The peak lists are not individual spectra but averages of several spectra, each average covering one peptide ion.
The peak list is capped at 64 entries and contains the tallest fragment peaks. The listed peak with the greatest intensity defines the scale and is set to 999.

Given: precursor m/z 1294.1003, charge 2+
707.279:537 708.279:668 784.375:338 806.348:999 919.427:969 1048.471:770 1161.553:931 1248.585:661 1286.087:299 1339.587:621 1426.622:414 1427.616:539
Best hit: EVYEGEVIELSPEEAESTTGGYAK
Reliability: probable, 90%
Modified residues: none
Molecular formula: C112H171N25O45
Monoisotopic mass: 2586.1861 Da
Intensity explained: 88%
Backbone bonds with an ion: 7 of 23
Order taken from the database: E1-E6, P12-E16, S17-K24
Explained peaks:
  707.279 b6
  784.375 y8
  806.348 b7
  919.427 b8
  1048.471 b9
  1161.553 b10
  1248.585 b11
  1339.587 y13
  1426.622 y14
  1427.616 y14 13C

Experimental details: This sample is of Zea mays origin. Fragmentation was done with CID.